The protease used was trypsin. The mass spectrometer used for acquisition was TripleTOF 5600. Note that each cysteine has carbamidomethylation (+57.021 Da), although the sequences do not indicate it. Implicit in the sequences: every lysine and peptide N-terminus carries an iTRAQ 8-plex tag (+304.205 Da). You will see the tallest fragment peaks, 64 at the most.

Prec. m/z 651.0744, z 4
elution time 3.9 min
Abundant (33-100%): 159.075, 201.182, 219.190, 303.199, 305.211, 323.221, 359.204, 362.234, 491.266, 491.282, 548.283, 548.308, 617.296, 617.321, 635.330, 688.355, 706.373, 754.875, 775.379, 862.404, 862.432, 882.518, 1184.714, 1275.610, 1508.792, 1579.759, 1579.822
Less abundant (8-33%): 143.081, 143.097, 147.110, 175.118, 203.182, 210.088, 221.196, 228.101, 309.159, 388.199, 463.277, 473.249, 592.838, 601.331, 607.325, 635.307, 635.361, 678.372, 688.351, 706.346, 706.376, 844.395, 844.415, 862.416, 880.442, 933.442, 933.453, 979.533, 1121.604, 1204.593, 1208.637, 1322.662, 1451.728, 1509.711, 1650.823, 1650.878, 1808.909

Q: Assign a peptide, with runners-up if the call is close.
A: GEGSASSAAAGENSTDKNPSR (confident)

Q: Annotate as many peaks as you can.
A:
175.118 → y1
305.211 → intact tag
359.204 → y3
362.234 → b1
463.277 → a2
473.249 → y4
491.282 → b2
548.308 → b3
617.321 → b4-H2O
635.330 → b4
678.372 → a5
688.355 → b5-H2O
706.373 → b5
754.875 → y11^2
775.379 → b6-H2O
862.416 → b7-H2O
880.442 → b7
933.453 → b8-H2O
1121.604 → y7
1208.637 → y8
1451.728 → y10
1579.822 → y12
1650.823 → y13
1808.909 → y15

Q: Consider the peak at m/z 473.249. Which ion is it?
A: What appears at m/z 473.249 is y4, namely the last 4 residues (NPSR), charge 1+.

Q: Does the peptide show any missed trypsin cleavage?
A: Uncut after K17; total 1.

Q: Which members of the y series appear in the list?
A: y1, y3, y4, y7, y8, y10, y11, y12, y13 and y15.

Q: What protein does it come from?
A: Abscisic acid receptor (Ahy_Scaffold1g107443, A0A444WVQ5), residues 4 to 24.